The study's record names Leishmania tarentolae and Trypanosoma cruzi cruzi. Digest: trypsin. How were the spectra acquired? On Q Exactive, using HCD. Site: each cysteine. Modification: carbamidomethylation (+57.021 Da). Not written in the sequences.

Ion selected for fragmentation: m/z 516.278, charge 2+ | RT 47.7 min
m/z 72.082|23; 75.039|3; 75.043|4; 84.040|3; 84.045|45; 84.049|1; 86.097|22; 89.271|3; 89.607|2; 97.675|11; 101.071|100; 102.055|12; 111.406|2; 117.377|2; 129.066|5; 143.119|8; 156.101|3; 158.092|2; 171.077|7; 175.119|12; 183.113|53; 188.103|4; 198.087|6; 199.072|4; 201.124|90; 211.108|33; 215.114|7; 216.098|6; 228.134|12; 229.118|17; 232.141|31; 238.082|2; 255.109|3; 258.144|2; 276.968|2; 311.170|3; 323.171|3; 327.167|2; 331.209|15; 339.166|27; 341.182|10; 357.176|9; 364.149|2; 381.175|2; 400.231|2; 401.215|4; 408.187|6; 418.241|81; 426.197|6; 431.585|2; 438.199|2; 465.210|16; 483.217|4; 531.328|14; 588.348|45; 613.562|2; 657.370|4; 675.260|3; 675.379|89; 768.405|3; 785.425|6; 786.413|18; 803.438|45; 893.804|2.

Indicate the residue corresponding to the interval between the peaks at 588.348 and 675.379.
The match is serine (S): gap 87.031, residue mass 87.032.

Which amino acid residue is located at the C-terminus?
Arginine (R)

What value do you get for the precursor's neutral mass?
1030.541 Da, obtained as 2 × (m/z − 1.00728).

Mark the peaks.
y1 175.119
y2 232.141
y3 331.209
y4 418.241
y5 531.328
y6 588.348
y7 675.379
y8 803.438
b2 229.118
b3 357.176
y1-NH3 158.092
y2-NH3 215.114
y4-H2O 400.231
y4-NH3 401.215
y7-H2O 657.370
y8-H2O 785.425
y8-NH3 786.413
b2-H2O 211.108
b3-H2O 339.166
b4-H2O 426.197
b5-H2O 483.217
a1 102.055
a2 201.124
QS-CO internal 188.103
QS-H2O internal 198.087
QS internal 216.098
VQ internal 228.134
SGI internal 258.144
Imm-V 72.082
Imm-E-H2O 84.045
Imm-L/I 86.097
Imm-Q 101.071

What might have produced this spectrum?
- EVQSGISVGR (99%)

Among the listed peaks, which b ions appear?
b2 and b3.

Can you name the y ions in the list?
y1, y2, y3, y4, y5, y6, y7 and y8.